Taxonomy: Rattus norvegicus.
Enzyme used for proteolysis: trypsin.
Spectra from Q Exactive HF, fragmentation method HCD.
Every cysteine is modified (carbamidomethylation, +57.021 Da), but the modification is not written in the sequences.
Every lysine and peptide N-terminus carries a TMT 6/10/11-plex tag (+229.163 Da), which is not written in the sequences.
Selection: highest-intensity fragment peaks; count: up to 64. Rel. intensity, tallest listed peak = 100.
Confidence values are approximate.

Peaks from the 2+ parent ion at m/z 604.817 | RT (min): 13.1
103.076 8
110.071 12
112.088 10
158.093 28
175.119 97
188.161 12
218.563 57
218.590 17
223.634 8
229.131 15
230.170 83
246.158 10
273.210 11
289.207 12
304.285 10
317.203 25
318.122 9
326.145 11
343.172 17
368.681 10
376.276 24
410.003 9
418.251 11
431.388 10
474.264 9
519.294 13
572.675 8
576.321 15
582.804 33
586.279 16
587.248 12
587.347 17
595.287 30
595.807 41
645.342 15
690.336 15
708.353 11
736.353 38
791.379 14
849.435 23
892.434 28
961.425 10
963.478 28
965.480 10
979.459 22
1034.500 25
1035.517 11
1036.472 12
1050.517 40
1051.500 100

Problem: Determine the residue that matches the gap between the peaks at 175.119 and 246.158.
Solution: A gap of 71.039 fits alanine (A), residue mass 71.037.

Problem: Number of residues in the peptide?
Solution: 9 amino acid residues.

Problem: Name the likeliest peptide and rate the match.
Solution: STTGCLNAR
P(correct): 99%

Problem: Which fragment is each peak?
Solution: 112.088: imm(R-NH3) | 158.093: y1-NH3 | 175.119: y1 | 229.131: y2-NH3 | 230.170: intact tag | 246.158: y2 | 289.207: a1 | 317.203: b1 | 343.172: y3-NH3 | 418.251: b2 | 519.294: b3 | 576.321: b4 | 595.807: prec-H2O^2 | 690.336: y6 | 708.353: a5 | 736.353: b5 | 791.379: y7 | 849.435: b6 | 892.434: y8 | 963.478: b7